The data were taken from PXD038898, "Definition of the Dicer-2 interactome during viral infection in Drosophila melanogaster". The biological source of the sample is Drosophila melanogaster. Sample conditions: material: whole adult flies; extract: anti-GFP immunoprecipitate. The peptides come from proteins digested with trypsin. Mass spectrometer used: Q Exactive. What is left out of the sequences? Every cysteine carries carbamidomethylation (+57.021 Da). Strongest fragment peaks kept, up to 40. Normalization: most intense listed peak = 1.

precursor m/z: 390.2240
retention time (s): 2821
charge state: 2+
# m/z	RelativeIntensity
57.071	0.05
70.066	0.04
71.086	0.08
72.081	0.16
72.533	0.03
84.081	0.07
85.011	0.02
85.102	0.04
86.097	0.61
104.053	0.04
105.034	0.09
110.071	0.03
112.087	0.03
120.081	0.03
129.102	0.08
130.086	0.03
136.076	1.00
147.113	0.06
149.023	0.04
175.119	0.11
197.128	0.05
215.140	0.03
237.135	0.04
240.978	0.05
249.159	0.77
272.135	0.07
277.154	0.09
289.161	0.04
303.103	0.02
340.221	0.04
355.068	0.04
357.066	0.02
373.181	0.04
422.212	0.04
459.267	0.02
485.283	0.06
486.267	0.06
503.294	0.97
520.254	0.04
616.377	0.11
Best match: YIGSLAR, probability 70%
Observed mass: 778.433 Da
Annotated peaks:
| m/z | ion |
|---|---|
| 86.097 | immonium L/I |
| 112.087 | immonium R-NH3 |
| 136.076 | immonium Y |
| 175.119 | y1 |
| 249.159 | a2 |
| 277.154 | b2 |
| 485.283 | y5-H2O |
| 486.267 | y5-NH3 |
| 503.294 | y5 |
| 616.377 | y6 |